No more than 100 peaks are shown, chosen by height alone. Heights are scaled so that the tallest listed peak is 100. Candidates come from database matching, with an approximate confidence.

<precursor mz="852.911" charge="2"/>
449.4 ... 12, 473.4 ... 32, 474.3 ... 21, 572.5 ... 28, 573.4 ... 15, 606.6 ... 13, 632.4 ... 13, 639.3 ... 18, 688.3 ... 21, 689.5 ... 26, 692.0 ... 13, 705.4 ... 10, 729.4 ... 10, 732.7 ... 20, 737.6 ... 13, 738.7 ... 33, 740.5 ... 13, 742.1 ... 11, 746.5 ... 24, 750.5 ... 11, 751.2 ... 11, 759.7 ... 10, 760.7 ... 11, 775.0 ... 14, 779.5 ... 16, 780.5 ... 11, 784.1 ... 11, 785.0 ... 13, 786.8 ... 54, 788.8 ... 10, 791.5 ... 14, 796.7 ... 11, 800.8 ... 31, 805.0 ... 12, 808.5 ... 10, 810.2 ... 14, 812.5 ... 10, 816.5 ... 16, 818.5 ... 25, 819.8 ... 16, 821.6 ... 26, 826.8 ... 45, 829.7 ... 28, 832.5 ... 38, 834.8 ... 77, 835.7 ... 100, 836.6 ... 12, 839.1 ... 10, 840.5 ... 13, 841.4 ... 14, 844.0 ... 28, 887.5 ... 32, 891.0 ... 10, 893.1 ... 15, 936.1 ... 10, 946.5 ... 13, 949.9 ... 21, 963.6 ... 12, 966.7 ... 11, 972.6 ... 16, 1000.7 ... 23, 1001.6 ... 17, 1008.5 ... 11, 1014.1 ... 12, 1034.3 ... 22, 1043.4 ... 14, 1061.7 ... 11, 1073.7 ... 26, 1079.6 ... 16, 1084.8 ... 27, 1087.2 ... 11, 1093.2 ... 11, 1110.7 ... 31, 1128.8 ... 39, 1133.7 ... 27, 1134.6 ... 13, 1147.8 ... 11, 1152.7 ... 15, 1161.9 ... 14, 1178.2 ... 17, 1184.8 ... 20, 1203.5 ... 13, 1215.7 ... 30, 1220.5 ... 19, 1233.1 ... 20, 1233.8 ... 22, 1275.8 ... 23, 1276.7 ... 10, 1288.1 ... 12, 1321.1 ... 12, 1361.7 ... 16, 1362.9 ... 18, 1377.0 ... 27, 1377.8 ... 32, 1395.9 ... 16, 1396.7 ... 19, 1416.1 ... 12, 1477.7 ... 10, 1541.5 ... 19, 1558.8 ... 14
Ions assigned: 473.4 [y3+] | 572.5 [y4+] | 887.5 [y7+] | 1000.7 [y8+] | 1128.8 [y9+] | 1275.8 [y10+] | 1377.0 [y11+] | 738.7 [y12++] | 705.4 [b6+] | 818.5 [b7+] | 1133.7 [b10+] | 1395.9 [b12+] | 1558.8 [b13+] | 688.3 [b6-NH3+] | 1215.7 [b11-NH3+] | 1377.8 [b12-H2O+] | 844.0 [p-H2O++] | 1001.6 [y8+ 13C] | 1134.6 [b10+ 13C] | 1276.7 [y10+ 13C]
Candidate: DNVTM(ox)QIDTVVYYK
Confidence in the match: 99%
Molecular formula: C75H117N17O26S
Calculated mass: 1703.8076 Da
Stretches of unproven order: D1-N2, D8-V10

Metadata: The analysed material came from Clostridioides difficile 050-P50-2011. Sample details: material: cells (cytoplasmic proteome); genotype: wild type; treatment: low iron; dose: 0.2 µM iron; time: exponential growth phase; medium: Clostridium difficile minimal medium (CDMM). Digestion: trypsin. Tandem mass spectra were obtained on LTQ Orbitrap Elite by means of CID fragmentation. Fragment m/z values are accurate only to about 0.5.